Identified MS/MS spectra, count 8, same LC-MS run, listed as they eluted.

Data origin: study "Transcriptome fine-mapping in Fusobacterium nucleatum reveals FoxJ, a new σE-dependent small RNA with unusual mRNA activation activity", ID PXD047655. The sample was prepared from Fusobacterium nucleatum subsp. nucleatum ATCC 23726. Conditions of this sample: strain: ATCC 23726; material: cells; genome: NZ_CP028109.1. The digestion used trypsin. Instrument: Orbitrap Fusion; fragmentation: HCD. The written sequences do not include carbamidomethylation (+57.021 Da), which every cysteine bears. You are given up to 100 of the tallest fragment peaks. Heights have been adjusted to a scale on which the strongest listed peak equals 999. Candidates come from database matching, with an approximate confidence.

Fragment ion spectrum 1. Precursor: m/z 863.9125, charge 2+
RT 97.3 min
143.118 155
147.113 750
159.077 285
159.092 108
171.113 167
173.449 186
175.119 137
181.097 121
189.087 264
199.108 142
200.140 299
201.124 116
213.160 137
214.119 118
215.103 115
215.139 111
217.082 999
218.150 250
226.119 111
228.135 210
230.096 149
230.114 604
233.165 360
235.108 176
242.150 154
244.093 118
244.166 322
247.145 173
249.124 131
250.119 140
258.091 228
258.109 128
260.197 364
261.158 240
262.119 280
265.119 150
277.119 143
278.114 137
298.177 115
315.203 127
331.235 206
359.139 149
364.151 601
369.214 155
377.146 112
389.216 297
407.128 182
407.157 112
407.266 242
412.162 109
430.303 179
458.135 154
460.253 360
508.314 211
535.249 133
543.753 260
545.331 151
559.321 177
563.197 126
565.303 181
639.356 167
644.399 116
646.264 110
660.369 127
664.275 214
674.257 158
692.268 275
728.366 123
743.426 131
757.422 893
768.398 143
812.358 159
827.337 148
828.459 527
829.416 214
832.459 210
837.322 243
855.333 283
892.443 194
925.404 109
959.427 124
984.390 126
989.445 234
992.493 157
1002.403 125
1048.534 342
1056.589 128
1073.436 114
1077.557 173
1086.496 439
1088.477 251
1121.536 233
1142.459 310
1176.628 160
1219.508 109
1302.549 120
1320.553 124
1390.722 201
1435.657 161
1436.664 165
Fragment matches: 147.11 = y1 +K; 260.20 = y2 +L; 407.27 = y3 +F; 508.31 = y4 +T; 639.36 = y5 +M; 768.40 = y6 +E; 1435.66 = y12; 535.25 = b5; 812.36 = b7 +YN; 959.43 = b8 +F; 1088.48 = b9 +E; 1219.51 = b10 +M; 1320.55 = b11 +T; 1302.55 = b11-H2O; 1436.66 = y12 M+1
Sequence: KYGADYNFEMTFLK
Est. probability: 90%
Molecular formula: C81H115N17O23S
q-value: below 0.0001
Protein: 2-hydroxyacid dehydrogenase (FN0511, Q8RG11)
Measured neutral mass: 1725.810 Da
Stretches of unproven order: K1-Y2, G3-D5, Y6-N7

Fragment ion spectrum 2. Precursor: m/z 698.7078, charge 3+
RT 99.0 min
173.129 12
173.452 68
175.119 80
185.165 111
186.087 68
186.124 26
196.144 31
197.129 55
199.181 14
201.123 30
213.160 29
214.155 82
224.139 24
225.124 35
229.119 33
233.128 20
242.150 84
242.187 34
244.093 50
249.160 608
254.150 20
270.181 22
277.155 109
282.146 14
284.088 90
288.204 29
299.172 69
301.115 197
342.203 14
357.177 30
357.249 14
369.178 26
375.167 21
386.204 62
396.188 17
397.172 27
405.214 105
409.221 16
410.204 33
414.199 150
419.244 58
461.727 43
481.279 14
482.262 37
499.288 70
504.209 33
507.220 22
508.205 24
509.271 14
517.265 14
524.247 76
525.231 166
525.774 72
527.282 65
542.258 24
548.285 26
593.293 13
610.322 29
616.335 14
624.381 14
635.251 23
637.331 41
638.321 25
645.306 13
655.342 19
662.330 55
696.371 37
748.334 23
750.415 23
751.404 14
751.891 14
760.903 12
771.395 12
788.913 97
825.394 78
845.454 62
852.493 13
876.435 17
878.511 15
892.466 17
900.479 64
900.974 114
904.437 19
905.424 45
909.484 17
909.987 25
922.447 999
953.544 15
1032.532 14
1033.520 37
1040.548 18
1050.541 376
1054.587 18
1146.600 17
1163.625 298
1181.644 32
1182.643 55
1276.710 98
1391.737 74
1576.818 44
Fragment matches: 175.12 = y1 +R; 288.20 = y2 +I; 419.24 = y3 +M; 548.29 = y4 +E; 662.33 = y5 +N; 825.39 = y6 +Y; 922.45 = y7 +P; 461.73 = y7^2; 1050.54 = y8 +K; 525.77 = y8^2; 1163.63 = y9 +I; 1276.71 = y10 +I; 1391.74 = y11 +D; 696.37 = y11^2; 1576.82 = y13 +GQ; 788.91 = y13^2; 845.45 = y14^2 +L; 909.48 = y15^2 +Q; 277.16 = b2 +YI; 405.21 = b3 +Q; 645.31 = y5-NH3; 904.44 = y7-H2O; 905.42 = y7-NH3; 1032.53 = y8-H2O; 1033.52 = y8-NH3; 517.27 = y8-NH3^2; 1146.60 = y9-NH3; 751.89 = y12-NH3^2; 900.48 = y15-H2O^2; 900.97 = y15-NH3^2; 249.16 = a2; 186.09 = int. GQ; 201.12 = int. DI-CO; 214.16 = int. IQ-CO; 229.12 = int. DI; 242.15 = int. IQ; 242.19 = int. IK; 244.09 = int. QD; 299.17 = int. QLG; 301.12 = int. GQD; 342.20 = int. DII; 357.18 = int. QDI; 375.17 = int. PYN; 414.20 = int. LGQD; 504.21 = int. PYNE; 635.25 = int. PYNEM; 748.33 = int. PYNEMI; 909.99 = y15^2 M+1
Sequence: YIQLGQDIIKPYNEMIR
Est. probability: 99%
Molecular formula: C95H152N24O27S
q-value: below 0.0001
Protein: Autotransporter beta-domain protein (HMPREF0397_1283, D5RDJ8)
Measured neutral mass: 2093.102 Da
Stretches of unproven order: Y1-I2, G5-Q6

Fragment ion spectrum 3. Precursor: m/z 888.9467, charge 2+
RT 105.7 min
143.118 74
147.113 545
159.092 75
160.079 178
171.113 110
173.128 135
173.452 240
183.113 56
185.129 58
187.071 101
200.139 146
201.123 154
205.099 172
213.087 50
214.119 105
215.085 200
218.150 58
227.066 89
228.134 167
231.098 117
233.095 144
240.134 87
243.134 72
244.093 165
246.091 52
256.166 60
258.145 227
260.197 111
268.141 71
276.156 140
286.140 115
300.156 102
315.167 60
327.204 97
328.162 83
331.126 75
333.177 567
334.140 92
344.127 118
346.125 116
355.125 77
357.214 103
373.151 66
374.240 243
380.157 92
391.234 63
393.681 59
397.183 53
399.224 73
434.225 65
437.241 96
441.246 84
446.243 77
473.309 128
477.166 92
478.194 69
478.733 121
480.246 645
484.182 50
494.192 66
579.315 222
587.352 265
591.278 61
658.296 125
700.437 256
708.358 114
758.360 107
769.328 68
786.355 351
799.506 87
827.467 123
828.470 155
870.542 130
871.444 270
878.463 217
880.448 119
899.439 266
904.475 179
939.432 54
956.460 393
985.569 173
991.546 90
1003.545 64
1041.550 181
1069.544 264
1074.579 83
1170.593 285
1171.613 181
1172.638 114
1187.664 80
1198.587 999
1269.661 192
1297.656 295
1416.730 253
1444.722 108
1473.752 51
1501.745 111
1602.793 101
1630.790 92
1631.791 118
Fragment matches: 147.11 = y1 +K; 276.16 = y2 +E; 333.18 = y3 +G; 480.25 = y4 +F; 579.32 = y5 +V; 708.36 = y6 +E; 878.46 = y8 +GL; 991.55 = y9 +I; 268.14 = b2 +(-17.03)-QR; 397.18 = b3 +E; 658.30 = b5 +FN; 786.36 = b6 +Q; 899.44 = b7 +I; 956.46 = b8 +G; 478.73 = b8^2; 1069.54 = b9 +L; 1198.59 = b10 +E; 1297.66 = b11 +V; 1444.72 = b12 +F; 1501.75 = b13 +G; 1630.79 = b14 +E; 258.15 = y2-H2O; 315.17 = y3-H2O; 380.16 = b3-NH3; 769.33 = b6-NH3; 939.43 = b8-NH3; 591.28 = b10-NH3^2; 758.36 = a6; 871.44 = a7; 1041.55 = a9; 1170.59 = a10; 1269.66 = a11; 1416.73 = a12; 1473.75 = a13; 1602.79 = a14; 143.12 = int. IG-CO; 171.11 = int. IG; 187.07 = int. GE; 205.10 = int. FG; 243.13 = int. LE; 300.16 = int. GLE; 334.14 = int. FGE; 399.22 = int. GLEV; 1631.79 = b14 M+1
Sequence: (-17.03)-QREFNQIGLEVFGEK
Est. probability: 99%
Molecular formula: C80H121N21O25
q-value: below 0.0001
Protein: Histidine--tRNA ligase (hisS, Q8RGJ5)
Measured neutral mass: 1775.879 Da
Stretches of unproven order: Q1-R2, F4-N5

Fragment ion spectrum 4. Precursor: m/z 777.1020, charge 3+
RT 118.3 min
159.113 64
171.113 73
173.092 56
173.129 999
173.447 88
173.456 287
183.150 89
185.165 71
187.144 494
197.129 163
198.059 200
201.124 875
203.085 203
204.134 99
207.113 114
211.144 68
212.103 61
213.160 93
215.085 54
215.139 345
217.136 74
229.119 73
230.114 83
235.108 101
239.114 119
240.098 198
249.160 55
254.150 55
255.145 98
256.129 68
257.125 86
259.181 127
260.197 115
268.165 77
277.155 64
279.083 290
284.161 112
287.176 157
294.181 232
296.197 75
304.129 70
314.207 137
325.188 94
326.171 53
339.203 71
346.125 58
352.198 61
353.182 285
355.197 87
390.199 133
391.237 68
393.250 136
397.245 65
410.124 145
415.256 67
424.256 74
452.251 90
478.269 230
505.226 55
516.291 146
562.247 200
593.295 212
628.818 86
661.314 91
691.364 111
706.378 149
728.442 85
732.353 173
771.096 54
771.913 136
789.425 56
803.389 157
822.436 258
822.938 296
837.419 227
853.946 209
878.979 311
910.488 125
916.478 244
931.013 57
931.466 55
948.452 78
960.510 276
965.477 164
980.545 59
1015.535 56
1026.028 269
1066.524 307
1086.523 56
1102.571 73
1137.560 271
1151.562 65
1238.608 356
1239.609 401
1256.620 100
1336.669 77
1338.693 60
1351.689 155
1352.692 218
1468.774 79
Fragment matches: 294.18 = y2 +FK; 393.25 = y3 +V; 197.13 = y3^2; 931.01 = y16^2; 980.55 = y17^2 +V; 257.13 = b2 +QQ; 277.16 = y2-NH3; 239.11 = b2-H2O; 240.10 = b2-NH3; 352.20 = b3-H2O; 353.18 = b3-NH3; 452.25 = b4-NH3; 691.36 = b12-H2O^2; 789.43 = b14-H2O^2; 853.95 = b15-H2O^2; 910.49 = b16-H2O^2; 960.51 = b17-NH3^2; 771.10 = precursor-H2O^3
Sequence: QQLVAVVDRFENPVEIVVFK
Est. probability: 90%
Molecular formula: C108H173N27O30
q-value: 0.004
Protein: Putative alkyl hydroperoxide reductase F subunit (trxB, D5RDF1)
Measured neutral mass: 2328.284 Da
Stretches of unproven order: A5-V17, F19-K20

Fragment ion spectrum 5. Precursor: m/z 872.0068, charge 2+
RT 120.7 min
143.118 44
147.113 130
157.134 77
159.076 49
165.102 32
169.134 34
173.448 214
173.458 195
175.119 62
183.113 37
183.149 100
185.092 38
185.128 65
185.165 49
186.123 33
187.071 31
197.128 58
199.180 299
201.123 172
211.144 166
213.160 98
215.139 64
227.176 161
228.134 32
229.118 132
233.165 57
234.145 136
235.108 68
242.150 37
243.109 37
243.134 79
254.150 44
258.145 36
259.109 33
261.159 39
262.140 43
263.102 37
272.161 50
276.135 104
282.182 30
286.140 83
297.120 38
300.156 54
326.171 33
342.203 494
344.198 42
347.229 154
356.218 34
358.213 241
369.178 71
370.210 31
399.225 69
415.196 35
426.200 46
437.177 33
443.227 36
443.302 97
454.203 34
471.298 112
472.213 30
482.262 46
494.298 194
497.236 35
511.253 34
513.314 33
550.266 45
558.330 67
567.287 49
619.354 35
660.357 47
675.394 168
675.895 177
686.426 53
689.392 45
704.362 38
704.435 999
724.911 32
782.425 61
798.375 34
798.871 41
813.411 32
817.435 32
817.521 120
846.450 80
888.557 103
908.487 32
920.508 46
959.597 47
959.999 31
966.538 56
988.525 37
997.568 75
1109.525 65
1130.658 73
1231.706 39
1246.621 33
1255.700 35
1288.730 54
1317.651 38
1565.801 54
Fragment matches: 147.11 = y1 +K; 234.15 = y2 +S; 347.23 = y3 +L; 494.30 = y4 +F; 704.44 = y6 +PL; 817.52 = y7 +I; 888.56 = y8 +A; 959.60 = y9 +A; 1130.66 = y11 +GN; 1231.71 = y12 +T; 1288.73 = y13 +G; 227.18 = b2 +IL; 342.20 = b3 +D; 686.43 = y6-H2O; 471.30 = y9-H2O^2; 908.49 = b10-H2O; 199.18 = a2; 243.11 = int. GNA; 254.15 = int. LGT-H2O; 272.16 = int. LGT; 282.18 = int. AIP; 286.14 = int. DLG; 358.21 = int. PLF; 370.21 = int. NAAI; 399.23 = int. LDLG; 558.33 = int. PLFLS
Sequence: ILDLGTGNAAIPLFLSK
Est. probability: 99%
Molecular formula: C81H135N19O23
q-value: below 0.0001
Protein: Methyltransferase small domain-containing protein (HMPREF0397_1385, D5RDV0)
Measured neutral mass: 1741.999 Da
Stretches of unproven order: G7-N8, P12-L13

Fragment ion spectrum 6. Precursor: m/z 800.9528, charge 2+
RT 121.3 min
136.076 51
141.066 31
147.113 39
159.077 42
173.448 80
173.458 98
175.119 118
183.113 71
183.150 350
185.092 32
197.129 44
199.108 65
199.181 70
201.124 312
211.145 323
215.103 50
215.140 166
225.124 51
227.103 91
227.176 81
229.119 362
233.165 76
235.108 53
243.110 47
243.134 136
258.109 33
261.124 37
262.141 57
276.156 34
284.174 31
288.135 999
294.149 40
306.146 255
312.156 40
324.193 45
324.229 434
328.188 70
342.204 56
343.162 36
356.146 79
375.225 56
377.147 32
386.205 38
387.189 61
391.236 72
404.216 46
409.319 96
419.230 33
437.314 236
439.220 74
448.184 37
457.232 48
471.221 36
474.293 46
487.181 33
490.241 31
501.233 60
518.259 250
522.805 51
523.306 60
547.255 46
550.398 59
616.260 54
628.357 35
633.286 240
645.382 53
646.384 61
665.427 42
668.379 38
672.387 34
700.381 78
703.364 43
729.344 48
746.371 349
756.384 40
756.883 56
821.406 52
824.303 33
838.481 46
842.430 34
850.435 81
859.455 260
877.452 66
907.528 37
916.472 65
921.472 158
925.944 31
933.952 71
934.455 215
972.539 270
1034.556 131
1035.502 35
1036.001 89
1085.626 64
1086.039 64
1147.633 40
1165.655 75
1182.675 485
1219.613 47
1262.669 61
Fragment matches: 147.11 = y1 +K; 276.16 = y2 +E; 404.22 = y3 +Q; 518.26 = y4 +N; 633.29 = y5 +D; 746.37 = y6 +I; 859.46 = y7 +I; 972.54 = y8 +L; 1085.63 = y9 +I; 1182.68 = y10 +P; 159.08 = b2 +AS; 306.15 = b3 +F; 419.23 = b4 +L; 386.21 = y3-H2O; 387.19 = y3-NH3; 501.23 = y4-NH3; 616.26 = y5-NH3; 729.34 = y6-NH3; 842.43 = y7-NH3; 1165.66 = y10-NH3; 141.07 = b2-H2O; 288.14 = b3-H2O; 391.24 = a4; 324.23 = int. LPI; 342.20 = int. IID; 343.16 = int. IDN; 437.31 = int. LPIL; 471.22 = int. IDNQ; 487.18 = int. DNQE; 550.40 = int. PILII; 665.43 = int. PILIID
Sequence: ASFLPILIIDNQEK
Est. probability: 99%
Molecular formula: C74H121N17O22
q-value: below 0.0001
Protein: UDP-2,4-diacetamido-2,4, 6-trideoxy-beta-L-altropyranose hydrolase (HMPREF0397_1944, D5RFF9)
Measured neutral mass: 1599.891 Da
Stretches of unproven order: A1-S2

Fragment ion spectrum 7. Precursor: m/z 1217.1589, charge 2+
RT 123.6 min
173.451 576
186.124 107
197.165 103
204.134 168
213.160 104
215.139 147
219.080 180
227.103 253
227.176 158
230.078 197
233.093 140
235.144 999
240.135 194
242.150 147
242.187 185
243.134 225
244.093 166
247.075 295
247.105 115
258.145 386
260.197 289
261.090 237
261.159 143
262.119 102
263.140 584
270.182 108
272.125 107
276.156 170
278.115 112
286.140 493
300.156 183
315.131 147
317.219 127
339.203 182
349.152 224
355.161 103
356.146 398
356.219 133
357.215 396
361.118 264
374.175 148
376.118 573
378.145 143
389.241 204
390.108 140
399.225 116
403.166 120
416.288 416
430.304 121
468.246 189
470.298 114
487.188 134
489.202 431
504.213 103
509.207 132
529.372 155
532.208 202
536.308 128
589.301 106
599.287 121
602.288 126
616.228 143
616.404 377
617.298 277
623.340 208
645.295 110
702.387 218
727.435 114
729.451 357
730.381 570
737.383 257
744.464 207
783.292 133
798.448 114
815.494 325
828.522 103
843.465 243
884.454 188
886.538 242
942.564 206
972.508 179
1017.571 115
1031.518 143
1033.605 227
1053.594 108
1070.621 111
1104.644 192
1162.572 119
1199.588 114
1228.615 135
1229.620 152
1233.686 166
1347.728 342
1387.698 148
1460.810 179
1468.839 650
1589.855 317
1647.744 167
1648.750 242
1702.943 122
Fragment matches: 260.20 = y2 +IK; 416.29 = y4 +GV; 529.37 = y5 +L; 616.40 = y6 +S; 744.46 = y7 +Q; 815.49 = y8 +A; 886.54 = y9 +A; 1033.61 = y10 +F; 1104.64 = y11 +A; 1233.69 = y12 +E; 1347.73 = y13 +N; 1460.81 = y14 +L; 1589.86 = y15 +E; 1702.94 = y16 +I; 242.19 = b2 +LK; 357.22 = b3 +D; 617.30 = b5 +ME; 730.38 = b6 +L; 843.47 = b7 +I; 972.51 = b8 +E; 727.44 = y7-NH3; 339.20 = b3-H2O; 599.29 = b5-H2O; 589.30 = a5; 702.39 = a6; 240.14 = int. SLG-H2O; 258.15 = int. SLG; 270.18 = int. LGV; 315.13 = int. NEA; 356.22 = int. ELI; 374.18 = int. MEL; 376.12 = int. DME; 489.20 = int. DMEL; 504.21 = int. KDME
Sequence: LKDMELIELNEAFAAQSLGVIK selected as M+1
Est. probability: 90%
Molecular formula: C109H182N26O34S
Measured neutral mass: 2432.303 Da (M+1 peak)
Stretches of unproven order: L1-K2, M4-E5, G19-V20, I21-K22

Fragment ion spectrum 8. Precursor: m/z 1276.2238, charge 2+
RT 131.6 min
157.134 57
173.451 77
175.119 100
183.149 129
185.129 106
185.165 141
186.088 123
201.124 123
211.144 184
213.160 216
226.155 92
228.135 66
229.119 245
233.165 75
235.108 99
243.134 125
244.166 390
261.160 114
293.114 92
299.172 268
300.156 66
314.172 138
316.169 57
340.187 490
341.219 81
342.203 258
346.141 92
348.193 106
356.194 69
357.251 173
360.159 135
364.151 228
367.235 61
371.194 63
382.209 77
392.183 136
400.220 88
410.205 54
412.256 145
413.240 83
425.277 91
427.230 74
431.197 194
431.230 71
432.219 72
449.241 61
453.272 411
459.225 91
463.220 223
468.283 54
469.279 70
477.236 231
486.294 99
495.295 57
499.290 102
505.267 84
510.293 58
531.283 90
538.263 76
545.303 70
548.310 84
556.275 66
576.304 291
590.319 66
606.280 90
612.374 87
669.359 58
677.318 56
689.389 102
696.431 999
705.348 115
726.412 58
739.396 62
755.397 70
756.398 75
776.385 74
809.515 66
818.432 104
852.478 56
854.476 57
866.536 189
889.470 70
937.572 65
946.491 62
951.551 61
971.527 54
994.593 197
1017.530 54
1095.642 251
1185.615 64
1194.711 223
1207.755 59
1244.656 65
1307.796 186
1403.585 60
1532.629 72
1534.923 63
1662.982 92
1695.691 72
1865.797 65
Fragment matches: 244.17 = y2 +PK; 357.25 = y3 +L; 486.29 = y4 +E; 696.43 = y6 +PL; 809.52 = y7 +L; 866.54 = y8 +G; 937.57 = y9 +A; 994.59 = y10 +G; 1095.64 = y11 +T; 1194.71 = y12 +V; 1307.80 = y13 +I; 1534.92 = y15 +NI; 1662.98 = y17 +GA; 213.16 = b2 +IV; 342.20 = b3 +E; 505.27 = b4 +Y; 576.30 = b5 +A; 689.39 = b6 +L; 818.43 = b7 +E; 889.47 = b8 +A; 946.49 = b9 +G; 1017.53 = b10 +A; 1244.66 = b12 +NI; 226.16 = y2-H2O; 468.28 = y4-H2O; 185.17 = a2; 548.31 = a5; 186.09 = int. GAG; 299.17 = int. ANI; 314.17 = int. ALE; 340.19 = int. PLE; 341.22 = int. NII; 346.14 = int. EYA-H2O; 348.19 = int. YAL; 356.19 = int. GANI; 364.15 = int. EYA; 371.19 = int. LEAG; 392.18 = int. VEY; 412.26 = int. ANII; 453.27 = int. LPLE; 463.22 = int. VEYA; 477.24 = int. EYAL
Sequence: IVEYALEAGANIIVTGAGLPLELPK
Est. probability: 99%
Molecular formula: C118H195N27O35
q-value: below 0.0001
Protein: Oxidoreductase, 2-nitropropane dioxygenase family protein (HMPREF0397_0307, D5RAS2)
Measured neutral mass: 2550.433 Da
Stretches of unproven order: I1-V2, N11-I12, P20-L21, P24-K25